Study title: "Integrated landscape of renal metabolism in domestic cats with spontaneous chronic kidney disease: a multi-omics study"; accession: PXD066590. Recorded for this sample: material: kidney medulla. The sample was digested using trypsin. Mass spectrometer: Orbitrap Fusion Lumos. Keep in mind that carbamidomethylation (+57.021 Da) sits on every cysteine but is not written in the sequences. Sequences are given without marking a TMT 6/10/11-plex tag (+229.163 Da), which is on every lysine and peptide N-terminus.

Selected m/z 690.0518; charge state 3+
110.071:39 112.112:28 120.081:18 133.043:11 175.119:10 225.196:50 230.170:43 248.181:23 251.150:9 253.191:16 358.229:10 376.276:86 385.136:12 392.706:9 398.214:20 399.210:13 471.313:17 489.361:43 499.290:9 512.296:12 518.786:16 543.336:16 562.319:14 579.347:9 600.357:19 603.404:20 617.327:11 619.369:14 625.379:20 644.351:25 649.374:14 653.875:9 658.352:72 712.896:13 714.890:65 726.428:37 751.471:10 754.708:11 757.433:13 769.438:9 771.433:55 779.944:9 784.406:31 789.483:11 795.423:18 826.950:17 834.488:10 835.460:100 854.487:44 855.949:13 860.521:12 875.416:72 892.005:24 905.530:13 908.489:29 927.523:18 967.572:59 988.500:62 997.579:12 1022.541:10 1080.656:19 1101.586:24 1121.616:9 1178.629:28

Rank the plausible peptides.
QLEDCLILQTLLHSR
Probability: 99%

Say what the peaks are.
Imm-H 110.07 | Imm-C(cam) 133.04 | y1 175.12 | cleaved tag 230.17 | b1 358.23 | y3 399.21 | b2 471.31 | y4 512.30 | b3 600.36 | y5 625.38 | y6 726.43 | y7 854.49 | b5 875.42 | y8 967.57 | b6 988.50 | y9 1080.66 | b7 1101.59
Another precursor seems to contribute: VAFTGSTEVGHLIQIAAGSSNLK, 4+, precursor 690.39. Ions: y1 376.28 | y2 489.36 | y3 603.40 | y6 834.49 | y7 905.53 | b8 1022.54 | b10 1178.63